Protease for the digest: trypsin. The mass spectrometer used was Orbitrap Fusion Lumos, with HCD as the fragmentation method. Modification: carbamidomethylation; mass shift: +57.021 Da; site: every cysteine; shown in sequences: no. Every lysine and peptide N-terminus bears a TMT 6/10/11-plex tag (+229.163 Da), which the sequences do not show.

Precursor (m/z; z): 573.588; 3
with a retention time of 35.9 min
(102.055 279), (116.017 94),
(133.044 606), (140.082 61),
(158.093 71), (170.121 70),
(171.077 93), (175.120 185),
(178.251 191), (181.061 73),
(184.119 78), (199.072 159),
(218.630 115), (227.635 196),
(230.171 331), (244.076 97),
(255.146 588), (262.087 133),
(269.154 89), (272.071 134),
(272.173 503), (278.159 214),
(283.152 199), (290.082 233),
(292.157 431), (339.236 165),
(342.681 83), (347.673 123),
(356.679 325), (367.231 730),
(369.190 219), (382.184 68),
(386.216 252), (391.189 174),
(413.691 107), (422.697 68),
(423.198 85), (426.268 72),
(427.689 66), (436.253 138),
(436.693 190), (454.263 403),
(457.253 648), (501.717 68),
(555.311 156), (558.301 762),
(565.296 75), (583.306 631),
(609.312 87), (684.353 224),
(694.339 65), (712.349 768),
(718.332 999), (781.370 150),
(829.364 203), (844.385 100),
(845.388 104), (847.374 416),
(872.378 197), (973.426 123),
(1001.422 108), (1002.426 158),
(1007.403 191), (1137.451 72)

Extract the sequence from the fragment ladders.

The neutral mass is 1717.742 Da for the 3+ precursor at m/z 573.588.

The y series goes from the C-terminus, and its starting value is water plus a proton (19.018):
y1 175.120: +156.102 = R
y2 272.173: +97.053 = P
y3 386.216: +114.043 = N
y4 457.253: +71.037 = A
y5 558.301: +101.048 = T
y6 718.332: +160.031 = C(+57.02)
y7 847.374: +129.042 = E
y8 1007.403: +160.029 = C(+57.02)
From the last y ion up to MH+: 711.35 = an unread stretch

b series, reading in from the N-terminus, initial value a proton (1.007):
b1 367.231: +366.224 = H with the terminal +229.16
b2 454.263: +87.032 = S
b3 583.306: +129.043 = E
b4 712.349: +129.043 = E
b5 872.378: +160.029 = C(+57.02)
b6 1001.422: +129.044 = E

With a calculated mass of 1717.735 Da, HSEECECTANPR is the matched peptide.

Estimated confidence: 99%
Peak annotations: immonium E (102.055) | immonium C(cam) (133.044) | y1-17 (158.093) | y1 (175.120) | b1^2 (184.119) | b2-18^2 (218.630) | b2^2 (227.635) | tag ion (230.171) | CT-18 internal (244.076) | y2-17 (255.146) | CT internal (262.087) | EC-18 internal (272.071) | y2 (272.173) | b3-18^2 (283.152) | EC internal (290.082) | b3^2 (292.157) | a1 (339.236) | b4-18^2 (347.673) | b4^2 (356.679) | b1 (367.231) | y3-17 (369.190) | y3 (386.216) | a2 (426.268) | b5-18^2 (427.689) | b2-18 (436.253) | b5^2 (436.693) | b2 (454.263) | y4 (457.253) | a3 (555.311) | y5 (558.301) | b3-18 (565.296) | b3 (583.306) | a4 (684.353) | b4-18 (694.339) | b4 (712.349) | y6 (718.332) | y7-18 (829.364) | a5 (844.385) | a5 iso1 (845.388) | y7 (847.374) | b5 (872.378) | a6 (973.426) | b6 (1001.422) | y8 (1007.403)